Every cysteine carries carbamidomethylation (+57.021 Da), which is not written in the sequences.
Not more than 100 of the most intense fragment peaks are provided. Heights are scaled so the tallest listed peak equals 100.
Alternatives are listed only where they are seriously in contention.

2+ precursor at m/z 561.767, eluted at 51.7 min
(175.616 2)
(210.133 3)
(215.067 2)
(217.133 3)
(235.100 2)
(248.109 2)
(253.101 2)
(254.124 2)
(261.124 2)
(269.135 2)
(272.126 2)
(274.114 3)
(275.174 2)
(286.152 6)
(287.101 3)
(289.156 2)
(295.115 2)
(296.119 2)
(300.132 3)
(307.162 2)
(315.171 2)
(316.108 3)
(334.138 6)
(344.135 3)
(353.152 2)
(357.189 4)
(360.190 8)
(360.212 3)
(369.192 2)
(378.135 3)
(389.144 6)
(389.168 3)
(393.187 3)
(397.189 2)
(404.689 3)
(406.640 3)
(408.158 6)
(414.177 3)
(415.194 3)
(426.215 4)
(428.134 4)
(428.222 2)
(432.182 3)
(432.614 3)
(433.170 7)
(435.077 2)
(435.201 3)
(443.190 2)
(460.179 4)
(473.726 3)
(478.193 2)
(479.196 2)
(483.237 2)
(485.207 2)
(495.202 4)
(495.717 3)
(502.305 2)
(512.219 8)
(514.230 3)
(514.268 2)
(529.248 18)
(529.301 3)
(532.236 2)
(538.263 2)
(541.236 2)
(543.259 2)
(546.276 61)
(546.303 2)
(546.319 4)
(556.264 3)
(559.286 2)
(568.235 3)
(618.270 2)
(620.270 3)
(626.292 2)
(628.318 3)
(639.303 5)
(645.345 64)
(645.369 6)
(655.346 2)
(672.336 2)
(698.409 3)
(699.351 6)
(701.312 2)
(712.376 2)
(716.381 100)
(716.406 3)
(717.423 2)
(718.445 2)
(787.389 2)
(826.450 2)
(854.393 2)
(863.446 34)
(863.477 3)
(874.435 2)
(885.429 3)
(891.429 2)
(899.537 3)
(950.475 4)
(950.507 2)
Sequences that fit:
* DGSFAVWANR [confident]
Modified residues: none | Calculated monoisotopic mass: 1121.5254 Da | Matched intensity: 58% | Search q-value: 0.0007 | Protein match: Complement C3-like (LOC116064053, A0A8D0AA77) | Location: 1054-1063 | Order not shown by the fragments: D1-G2, N9-R10
Fragment matches: 289.16 y2+; 360.19 y3+; 546.28 y4+; 645.35 y5+; 716.38 y6+; 863.45 y7+; 950.48 y8+; 478.19 b5+; 529.25 y4-NH3+; 628.32 y5-NH3+; 699.35 y6-NH3+; 389.14 b4-H2O+; 460.18 b5-H2O+; 286.15 VW internal; 357.19 AVW internal

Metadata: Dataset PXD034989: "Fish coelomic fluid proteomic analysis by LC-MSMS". Digestion was done with trypsin. The measurements were made on timsTOF Pro.